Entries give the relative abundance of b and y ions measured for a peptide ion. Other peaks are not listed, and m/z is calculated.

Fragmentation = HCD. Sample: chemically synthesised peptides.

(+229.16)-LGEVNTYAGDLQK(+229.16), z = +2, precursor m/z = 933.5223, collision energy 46
1. m/z 529.318 (I=100) = b3
2. m/z 343.254 (I=46) = b1
3. m/z 400.276 (I=41) = b2
4. m/z 376.276 (I=35) = y1
5. m/z 742.430 (I=33) = b5
6. m/z 628.387 (I=22) = b4
7. m/z 617.418 (I=18) = y3
8. m/z 504.334 (I=14) = y2
9. m/z 843.477 (I=12) = b6
10. m/z 789.467 (I=5) = y5
11. m/z 1006.541 (I=5) = b7
12. m/z 860.504 (I=4) = y6
13. m/z 1249.626 (I=4) = b10
14. m/z 732.445 (I=2) = y4
15. m/z 1077.578 (I=2) = b8
16. m/z 1023.567 (I=1) = y7

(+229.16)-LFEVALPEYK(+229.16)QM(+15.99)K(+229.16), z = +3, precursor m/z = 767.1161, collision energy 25
1. m/z 699.397 (I=100) = y7^2
2. m/z 979.047 (I=79) = y12^2
3. m/z 343.254 (I=57) = b1
4. m/z 586.349 (I=57) = y5^2
5. m/z 902.555 (I=57) = b6
6. m/z 619.365 (I=36) = b3
7. m/z 718.434 (I=36) = b4
8. m/z 791.457 (I=36) = y9^2
9. m/z 840.992 (I=36) = y10^2
10. m/z 789.471 (I=29) = b5
11. m/z 755.939 (I=21) = y8^2
12. m/z 824.989 (I=21) = b10^2
13. m/z 905.513 (I=21) = y11^2
14. m/z 1128.650 (I=21) = b8
15. m/z 376.276 (I=14) = y1
16. m/z 490.323 (I=14) = b2
17. m/z 651.370 (I=14) = y3
18. m/z 889.019 (I=14) = b11^2
19. m/z 523.311 (I=7) = y2
20. m/z 962.536 (I=7) = b12^2
21. m/z 1397.786 (I=7) = y7

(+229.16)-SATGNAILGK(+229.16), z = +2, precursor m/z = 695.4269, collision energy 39
1. m/z 433.297 (I=100) = y2
2. m/z 546.381 (I=73) = y3
3. m/z 317.202 (I=66) = b1
4. m/z 731.389 (I=65) = b6
5. m/z 388.239 (I=53) = b2
6. m/z 844.473 (I=46) = b7
7. m/z 376.276 (I=43) = y1
8. m/z 660.351 (I=43) = b5
9. m/z 489.287 (I=29) = b3
10. m/z 659.465 (I=27) = y4
11. m/z 957.557 (I=20) = b8
12. m/z 730.502 (I=15) = y5
13. m/z 901.567 (I=15) = y7
14. m/z 1002.615 (I=13) = y8
15. m/z 546.308 (I=11) = b4
16. m/z 1073.652 (I=10) = y9
17. m/z 1014.578 (I=6) = b9

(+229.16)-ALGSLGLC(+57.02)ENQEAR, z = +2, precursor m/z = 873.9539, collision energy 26
1. m/z 301.207 (I=100) = b1
2. m/z 414.291 (I=82) = b2
3. m/z 246.156 (I=74) = y2
4. m/z 1333.616 (I=69) = y12
5. m/z 1076.479 (I=68) = y9
6. m/z 671.429 (I=55) = b5
7. m/z 1446.701 (I=54) = y13
8. m/z 841.534 (I=50) = b7
9. m/z 617.300 (I=49) = y5
10. m/z 558.345 (I=47) = b4
11. m/z 175.119 (I=46) = y1
12. m/z 471.313 (I=37) = b3
13. m/z 1130.608 (I=35) = b9
14. m/z 1501.752 (I=34) = b12
15. m/z 906.373 (I=31) = y7
16. m/z 728.450 (I=30) = b6
17. m/z 1189.563 (I=25) = y10
18. m/z 1276.595 (I=25) = y11
19. m/z 1001.565 (I=18) = b8
20. m/z 1572.789 (I=17) = b13
21. m/z 1019.457 (I=13) = y8
22. m/z 1244.651 (I=13) = b10
23. m/z 746.343 (I=12) = y6
24. m/z 503.257 (I=10) = y4
25. m/z 1372.709 (I=10) = b11
26. m/z 375.199 (I=7) = y3
27. m/z 723.854 (I=6) = y13^2

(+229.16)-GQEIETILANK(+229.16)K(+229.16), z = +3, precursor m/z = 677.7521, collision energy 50
1. m/z 544.293 (I=100) = b3
2. m/z 786.419 (I=51) = b5
3. m/z 415.250 (I=42) = b2
4. m/z 657.377 (I=33) = b4
5. m/z 887.467 (I=29) = b6
6. m/z 287.192 (I=28) = b1
7. m/z 376.276 (I=27) = y1
8. m/z 1000.551 (I=9) = b7
9. m/z 918.614 (I=6) = y4
10. m/z 847.577 (I=5) = y3
11. m/z 733.534 (I=4) = y2
12. m/z 1031.698 (I=4) = y5
13. m/z 1113.635 (I=3) = b8
14. m/z 424.292 (I=1) = y3^2

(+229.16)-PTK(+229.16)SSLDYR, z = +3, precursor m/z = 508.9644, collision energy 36
1. m/z 594.355 (I=100) = b7^2
2. m/z 338.182 (I=89) = y2
3. m/z 175.119 (I=8) = y1
4. m/z 480.300 (I=4) = b5^2
5. m/z 536.842 (I=4) = b6^2
6. m/z 675.887 (I=3) = b8^2
7. m/z 393.268 (I=2) = b3^2
8. m/z 436.784 (I=1) = b4^2

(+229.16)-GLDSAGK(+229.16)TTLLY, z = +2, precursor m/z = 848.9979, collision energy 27
1. m/z 758.461 (I=100) = b11^2
2. m/z 701.919 (I=57) = b10^2
3. m/z 515.303 (I=29) = b3
4. m/z 1182.693 (I=25) = y9
5. m/z 645.377 (I=19) = b9^2
6. m/z 544.329 (I=6) = b7^2
7. m/z 594.853 (I=6) = b8^2
8. m/z 1024.624 (I=4) = y7
9. m/z 1297.720 (I=4) = y10
10. m/z 400.276 (I=3) = b2
11. m/z 673.372 (I=3) = b5
12. m/z 287.192 (I=2) = b1
13. m/z 602.335 (I=2) = b4
14. m/z 1095.661 (I=2) = y8
15. m/z 730.393 (I=1) = b6
16. m/z 967.603 (I=1) = y6
17. m/z 1410.804 (I=1) = y11

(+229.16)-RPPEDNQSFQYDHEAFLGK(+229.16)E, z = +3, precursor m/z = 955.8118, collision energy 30
1. m/z 853.902 (I=100) = b12^2
2. m/z 893.529 (I=53) = y6
3. m/z 562.340 (I=52) = y3
4. m/z 386.271 (I=39) = b1
5. m/z 675.424 (I=38) = y4
6. m/z 822.492 (I=36) = y5
7. m/z 824.446 (I=36) = b5
8. m/z 986.953 (I=36) = b14^2
9. m/z 714.857 (I=31) = b10^2
10. m/z 922.432 (I=26) = b13^2
11. m/z 1159.631 (I=24) = y8
12. m/z 412.727 (I=19) = b5^2
13. m/z 580.319 (I=18) = y8^2
14. m/z 1240.582 (I=17) = y19^2
15. m/z 1096.006 (I=12) = b16^2
16. m/z 577.294 (I=10) = b8^2
17. m/z 796.389 (I=10) = b11^2
18. m/z 1021.495 (I=9) = y15^2
19. m/z 505.318 (I=8) = y2
20. m/z 650.828 (I=8) = b9^2
21. m/z 783.393 (I=7) = y11^2
22. m/z 900.444 (I=7) = y13^2
23. m/z 709.419 (I=6) = b4
24. m/z 938.489 (I=6) = b6
25. m/z 1274.658 (I=6) = y9
26. m/z 637.833 (I=5) = y9^2
27. m/z 719.364 (I=5) = y10^2
28. m/z 1066.548 (I=5) = b7
29. m/z 1152.548 (I=5) = b17^2
30. m/z 533.778 (I=4) = b7^2

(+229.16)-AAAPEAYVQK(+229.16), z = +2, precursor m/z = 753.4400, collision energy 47
1. m/z 372.244 (I=100) = b2
2. m/z 301.207 (I=91) = b1
3. m/z 443.282 (I=49) = b3
4. m/z 376.276 (I=22) = y1
5. m/z 669.377 (I=16) = b5
6. m/z 504.334 (I=14) = y2
7. m/z 740.414 (I=9) = b6
8. m/z 603.403 (I=7) = y3
9. m/z 766.466 (I=3) = y4
10. m/z 903.477 (I=3) = b7
11. m/z 540.334 (I=2) = b4
12. m/z 837.503 (I=2) = y5
13. m/z 1063.599 (I=1) = y7

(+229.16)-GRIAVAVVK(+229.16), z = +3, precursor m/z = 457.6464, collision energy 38
1. m/z 475.344 (I=100) = y2
2. m/z 376.276 (I=90) = y1
3. m/z 645.450 (I=43) = y4
4. m/z 399.263 (I=41) = b6^2
5. m/z 448.798 (I=39) = b7^2
6. m/z 574.413 (I=39) = y3
7. m/z 222.150 (I=30) = b2^2
8. m/z 797.519 (I=19) = b6
9. m/z 896.588 (I=18) = b7
10. m/z 314.211 (I=17) = b4^2
11. m/z 498.332 (I=16) = b8^2
12. m/z 363.745 (I=12) = b5^2
13. m/z 744.518 (I=8) = y5
14. m/z 995.656 (I=8) = b8
15. m/z 726.482 (I=7) = b5
16. m/z 815.555 (I=6) = y6
17. m/z 443.293 (I=5) = b2
18. m/z 627.414 (I=5) = b4
19. m/z 238.176 (I=3) = y2^2
20. m/z 278.692 (I=3) = b3^2